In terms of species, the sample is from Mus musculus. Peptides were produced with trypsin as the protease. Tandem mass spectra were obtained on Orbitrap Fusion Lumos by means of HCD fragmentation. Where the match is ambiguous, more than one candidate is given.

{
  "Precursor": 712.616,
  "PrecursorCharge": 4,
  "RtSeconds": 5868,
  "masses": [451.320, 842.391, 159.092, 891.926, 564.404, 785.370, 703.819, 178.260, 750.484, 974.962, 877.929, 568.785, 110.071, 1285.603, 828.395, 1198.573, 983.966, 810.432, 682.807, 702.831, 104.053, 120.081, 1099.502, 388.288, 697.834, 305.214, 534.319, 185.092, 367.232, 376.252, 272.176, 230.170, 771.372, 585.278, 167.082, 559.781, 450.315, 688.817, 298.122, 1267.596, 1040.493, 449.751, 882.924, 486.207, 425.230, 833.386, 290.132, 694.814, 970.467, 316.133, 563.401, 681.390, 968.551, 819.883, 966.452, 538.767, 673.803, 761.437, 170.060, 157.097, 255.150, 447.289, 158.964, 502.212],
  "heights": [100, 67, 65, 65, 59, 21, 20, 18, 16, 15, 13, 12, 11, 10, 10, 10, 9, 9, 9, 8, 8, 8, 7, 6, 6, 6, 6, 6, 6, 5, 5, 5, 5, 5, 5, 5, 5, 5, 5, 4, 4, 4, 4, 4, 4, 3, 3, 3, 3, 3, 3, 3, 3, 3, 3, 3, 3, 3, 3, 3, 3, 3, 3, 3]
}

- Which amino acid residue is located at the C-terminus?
  Lysine, written K.

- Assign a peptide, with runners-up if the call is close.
  [+304.2071]-AASFEC[+57.0215]EVSHFNVPSMWLK[+304.2071]
P(correct): 0.99

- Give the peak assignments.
  104.053 -> immonium M, 110.071 -> immonium H, 120.081 -> immonium F, 157.097 -> int. PS-CO, 159.092 -> immonium W, 167.082 -> int. PS-H2O, 185.092 -> int. PS, 298.122 -> int. PSM-H2O, 305.214 -> intact tag, 316.133 -> int. PSM, 367.232 -> y(3)-NH3++, 376.252 -> b(1), 447.289 -> b(2), 451.320 -> y(1), 486.207 -> int. SHFN, 502.212 -> int. PSMW, 534.319 -> b(3), 564.404 -> y(2), 681.390 -> b(4), 702.831 -> b(10)-H2O++, 750.484 -> y(3), 785.370 -> b(11)++, 810.432 -> b(5), 833.386 -> b(12)-H2O++, 842.391 -> b(12)++, 882.924 -> b(13)-H2O++, 891.926 -> b(13)++, 968.551 -> y(5), 970.467 -> b(6), 974.962 -> b(15)-H2O++, 983.966 -> b(15)++, 1040.493 -> b(16)-H2O++, 1099.502 -> b(7), 1198.573 -> b(8), 1267.596 -> b(9)-H2O, 1285.603 -> b(9)